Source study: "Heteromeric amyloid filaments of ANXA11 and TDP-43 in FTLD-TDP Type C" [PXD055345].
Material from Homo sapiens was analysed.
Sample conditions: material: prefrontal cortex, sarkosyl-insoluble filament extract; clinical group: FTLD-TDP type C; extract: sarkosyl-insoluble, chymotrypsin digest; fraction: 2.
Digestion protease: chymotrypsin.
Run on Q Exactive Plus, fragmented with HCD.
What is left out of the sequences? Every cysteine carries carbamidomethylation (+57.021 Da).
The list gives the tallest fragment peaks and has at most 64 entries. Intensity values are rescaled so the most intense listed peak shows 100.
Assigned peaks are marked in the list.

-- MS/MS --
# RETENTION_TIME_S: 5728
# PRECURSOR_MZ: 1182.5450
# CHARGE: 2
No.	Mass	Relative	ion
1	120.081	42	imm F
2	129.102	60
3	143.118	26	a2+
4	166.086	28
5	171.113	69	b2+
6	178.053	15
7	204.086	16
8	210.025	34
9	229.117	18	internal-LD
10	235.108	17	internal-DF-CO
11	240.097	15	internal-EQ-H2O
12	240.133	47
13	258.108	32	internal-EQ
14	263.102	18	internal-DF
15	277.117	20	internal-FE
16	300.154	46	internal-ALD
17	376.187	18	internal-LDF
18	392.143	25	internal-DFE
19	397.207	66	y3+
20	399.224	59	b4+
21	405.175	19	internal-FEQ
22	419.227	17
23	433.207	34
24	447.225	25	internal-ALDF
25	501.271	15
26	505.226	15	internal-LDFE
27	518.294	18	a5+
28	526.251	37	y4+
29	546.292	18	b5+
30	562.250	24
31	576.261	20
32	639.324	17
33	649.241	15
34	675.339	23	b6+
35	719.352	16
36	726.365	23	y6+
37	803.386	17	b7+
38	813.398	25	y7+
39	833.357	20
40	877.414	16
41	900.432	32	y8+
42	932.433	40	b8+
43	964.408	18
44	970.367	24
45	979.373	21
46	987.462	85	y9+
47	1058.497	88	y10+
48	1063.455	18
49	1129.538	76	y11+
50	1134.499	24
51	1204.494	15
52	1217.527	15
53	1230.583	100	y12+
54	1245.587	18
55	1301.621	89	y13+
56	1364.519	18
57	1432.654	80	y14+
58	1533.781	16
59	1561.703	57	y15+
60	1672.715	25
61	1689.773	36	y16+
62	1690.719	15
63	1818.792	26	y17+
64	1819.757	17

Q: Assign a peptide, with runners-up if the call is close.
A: VALDFEQEMATAASSSSLEKSY, probability 99%